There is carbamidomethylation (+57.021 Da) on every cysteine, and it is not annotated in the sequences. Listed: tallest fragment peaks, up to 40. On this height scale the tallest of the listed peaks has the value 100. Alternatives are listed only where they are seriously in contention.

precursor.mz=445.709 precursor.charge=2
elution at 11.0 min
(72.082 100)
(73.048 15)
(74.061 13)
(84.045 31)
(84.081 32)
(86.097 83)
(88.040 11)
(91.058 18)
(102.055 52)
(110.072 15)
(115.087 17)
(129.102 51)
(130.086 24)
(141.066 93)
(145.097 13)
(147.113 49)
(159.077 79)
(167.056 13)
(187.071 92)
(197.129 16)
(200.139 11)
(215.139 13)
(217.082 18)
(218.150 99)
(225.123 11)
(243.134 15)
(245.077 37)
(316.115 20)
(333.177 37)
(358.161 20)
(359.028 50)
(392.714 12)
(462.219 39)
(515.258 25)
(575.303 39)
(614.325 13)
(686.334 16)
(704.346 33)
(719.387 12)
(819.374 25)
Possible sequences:
  ADELEDAK - 0.99
Modified residues: none
Bond coverage: 7 of 7
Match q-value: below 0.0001
Fragment assignments: {"imm E-H2O": 84.045, "imm K-NH3": 84.081, "imm L/I": 86.097, "imm D": 88.040, "imm E": 102.055, "y1-H2O": 129.102, "y1-NH3": 130.086, "y1": 147.113, "a2": 159.077, "b2": 187.071, "y2-H2O": 200.139, "internal EL-CO": 215.139, "internal DE-CO": 217.082, "y2": 218.150, "internal EL-H2O": 225.123, "internal EL": 243.134, "internal DE": 245.077, "b3": 316.115, "y3": 333.177, "internal DEL": 358.161, "y4": 462.219, "y5": 575.303, "y6-H2O": 686.334, "y6": 704.346, "y7": 819.374}

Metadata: Digested with trypsin. Peptide fragmentation: HCD.